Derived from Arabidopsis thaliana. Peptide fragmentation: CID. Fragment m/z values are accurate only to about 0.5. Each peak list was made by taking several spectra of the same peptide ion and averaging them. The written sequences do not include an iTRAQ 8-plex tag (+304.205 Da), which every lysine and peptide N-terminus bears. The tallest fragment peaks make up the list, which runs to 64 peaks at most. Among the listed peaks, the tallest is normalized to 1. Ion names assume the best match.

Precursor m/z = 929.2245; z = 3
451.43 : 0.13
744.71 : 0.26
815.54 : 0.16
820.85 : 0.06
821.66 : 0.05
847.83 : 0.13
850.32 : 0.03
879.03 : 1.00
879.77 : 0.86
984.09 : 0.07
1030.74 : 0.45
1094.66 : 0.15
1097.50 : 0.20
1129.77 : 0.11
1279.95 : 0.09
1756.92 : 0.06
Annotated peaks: 451.43 y1 +K | 1279.95 b8 | 744.71 b10 2+ +HA | 1756.92 b13 +GLV | 879.03 b13 2+ | 984.09 b15 2+ +PI | 1097.50 b17 2+ +LL
Peptide: SLFLVNDWHAGLVPILLAAK
Conf.: 90%
Elemental formula: C119[13C]14H213N31[15N]2O31
Monoisotopic mass: 2784.6516 Da
Protein match: Starch synthase 1, chloroplastic/amyloplastic (SS1, Q9FNF2)
Organism: Arabidopsis thaliana
Order taken from the database: S1-W8, H9-A10, G11-V13, P14-I15